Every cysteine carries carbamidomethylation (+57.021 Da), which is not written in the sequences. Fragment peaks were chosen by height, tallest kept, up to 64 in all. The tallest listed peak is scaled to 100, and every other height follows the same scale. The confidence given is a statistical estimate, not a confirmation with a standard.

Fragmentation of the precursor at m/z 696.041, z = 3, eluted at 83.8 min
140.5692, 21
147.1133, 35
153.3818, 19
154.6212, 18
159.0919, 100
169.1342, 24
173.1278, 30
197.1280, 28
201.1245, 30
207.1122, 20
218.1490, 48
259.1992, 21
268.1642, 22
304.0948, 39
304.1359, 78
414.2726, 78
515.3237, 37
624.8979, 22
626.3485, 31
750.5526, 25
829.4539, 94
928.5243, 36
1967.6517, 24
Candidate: ISDPTETSLTLVWQTPVAK - 90%
PTMs: none | Backbone bonds with an ion: 7 of 18 | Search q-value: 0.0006 | Source protein: Tenascin (TNC, F1MRZ6) | Position in protein: 993-1011 | Neutral mass: 2085.101 Da
Fragment matches: 147.1133: y1+, 159.0919: imm. W, 169.1342: internal PV-CO, 173.1278: a2+, 197.1280: internal PV, 201.1245: b2+, 218.1490: y2+, 268.1642: internal PVA, 414.2726: y4+, 515.3237: y5+, 626.3485: y6-NH3+, 829.4539: y7+, 928.5243: y8+

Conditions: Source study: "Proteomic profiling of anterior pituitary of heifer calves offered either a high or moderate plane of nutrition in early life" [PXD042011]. The sample analysed here came from Bos taurus. Sample details: material: anterior pituitary; time: 21 weeks of age. Proteins were subjected to digestion with trypsin. Fragmentation: HCD; instrument: Q Exactive HF.